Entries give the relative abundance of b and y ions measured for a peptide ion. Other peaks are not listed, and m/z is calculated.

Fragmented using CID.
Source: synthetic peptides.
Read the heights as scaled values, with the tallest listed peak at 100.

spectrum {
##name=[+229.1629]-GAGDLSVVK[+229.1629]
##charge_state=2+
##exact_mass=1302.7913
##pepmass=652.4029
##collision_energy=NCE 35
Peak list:
287.192:5 = b1
331.226:1 = y4^2+
358.229:6 = b2
376.276:32 = y1
415.250:4 = b3
475.344:25 = y2
530.277:100 = b4
574.413:14 = y3
643.361:30 = b5
661.445:15 = y4
730.393:13 = b6
774.529:75 = y5
829.462:19 = b7
889.556:4 = y6
928.530:24 = b8
946.577:13 = y7
1017.614:4 = y8
}

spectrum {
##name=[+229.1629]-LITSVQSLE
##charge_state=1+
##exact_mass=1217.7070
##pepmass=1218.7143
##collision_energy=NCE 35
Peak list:
343.254:3 = b1
456.338:18 = b2
557.386:25 = b3
644.418:45 = b4
743.486:56 = b5
763.383:1 = y7
871.545:100 = b6
876.467:3 = y8
958.577:90 = b7
1071.661:48 = b8
}

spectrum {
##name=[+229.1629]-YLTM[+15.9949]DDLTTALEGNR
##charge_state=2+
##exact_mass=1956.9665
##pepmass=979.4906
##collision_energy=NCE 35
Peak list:
346.183:33 = y3
393.234:33 = b1
506.318:33 = b2
588.310:17 = y5
602.794:33 = y11^2+
607.365:17 = b3
659.347:17 = y6
760.395:33 = y7
861.442:17 = y8
869.428:67 = b5
984.455:17 = b6
1089.553:100 = y10
1198.586:17 = b8
1204.580:33 = y11
1370.671:17 = b10
1452.663:17 = y13
1483.755:17 = b11
1565.748:17 = y14
1612.798:17 = b12
}

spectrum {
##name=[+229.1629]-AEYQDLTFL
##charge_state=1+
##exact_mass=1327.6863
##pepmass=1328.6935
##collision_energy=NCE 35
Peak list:
430.250:7 = b2
593.313:8 = b3
721.372:13 = b4
836.399:100 = b5
949.483:52 = b6
1050.531:63 = b7
1197.599:47 = b8
}

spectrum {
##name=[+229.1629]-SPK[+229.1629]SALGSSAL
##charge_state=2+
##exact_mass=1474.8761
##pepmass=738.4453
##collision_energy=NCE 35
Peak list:
317.202:9 = b1
465.295:19 = b5^2+
521.837:31 = b6^2+
547.309:1 = y6
550.347:21 = b7^2+
580.348:11 = y10^2+
593.863:31 = b8^2+
637.379:75 = b9^2+
672.898:100 = b10^2+
705.378:2 = y8
771.513:3 = b3
858.545:3 = b4
929.582:7 = b5
1042.666:6 = b6
1062.636:1 = y9
1099.688:3 = b7
1159.688:25 = y10
1186.720:2 = b8
}

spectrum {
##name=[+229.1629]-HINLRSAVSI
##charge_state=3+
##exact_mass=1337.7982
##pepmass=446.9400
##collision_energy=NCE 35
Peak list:
132.102:2 = y1
219.134:14 = y2
297.682:3 = b3^2+
318.202:2 = y3
367.229:2 = b1
430.253:1 = y8^2+
432.274:2 = b5^2+
511.309:6 = b7^2+
560.843:87 = b8^2+
604.359:100 = b9^2+
}

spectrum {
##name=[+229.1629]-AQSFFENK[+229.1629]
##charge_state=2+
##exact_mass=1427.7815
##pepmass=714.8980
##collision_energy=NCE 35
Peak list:
301.207:47 = b1
376.276:75 = y1
429.266:62 = b2
490.319:100 = y2
516.298:41 = b3
619.361:56 = y3
663.366:56 = b4
766.430:72 = y4
810.435:41 = b5
913.498:62 = y5
939.477:94 = b6
1000.530:72 = y6
1053.520:34 = b7
1128.589:41 = y7
}

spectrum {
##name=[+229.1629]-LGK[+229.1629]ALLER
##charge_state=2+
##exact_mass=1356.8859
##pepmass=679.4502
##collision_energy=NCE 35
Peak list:
301.187:4 = y5^2+
304.162:2 = y2
343.254:11 = b1
400.276:4 = b2
414.789:7 = b4^2+
417.246:4 = y3
471.331:26 = b5^2+
479.816:3 = y6^2+
508.327:8 = y7^2+
527.873:22 = b6^2+
530.330:5 = y4
592.394:43 = b7^2+
601.367:100 = y5
757.534:9 = b3
828.571:8 = b4
941.655:11 = b5
958.625:3 = y6
1015.646:27 = y7
1054.739:10 = b6
1183.781:55 = b7
}

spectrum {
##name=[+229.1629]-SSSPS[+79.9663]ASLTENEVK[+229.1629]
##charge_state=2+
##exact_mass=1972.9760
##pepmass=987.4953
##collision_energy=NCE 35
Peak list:
317.202:8 = b1
376.276:79 = y1
404.234:15 = b2
475.344:29 = y2
491.266:63 = b3
531.306:2 = y7^2+
588.319:11 = b4
604.387:14 = y3
610.340:51 = y9^2+
693.839:59 = y10^2+
718.430:34 = y4
742.366:22 = y11^2+
755.317:12 = b5
785.882:14 = y12^2+
826.355:16 = b6
829.398:12 = y13^2+
847.472:18 = y5
913.387:14 = b7
948.520:100 = y6
1026.471:11 = b8
1061.604:15 = y7
1148.636:29 = y8
1219.673:46 = y9
1256.561:9 = b10
1370.604:4 = b11
1386.672:49 = y10
1483.724:19 = y11
1499.646:9 = b12
1570.756:4 = y12
1598.715:12 = b13
}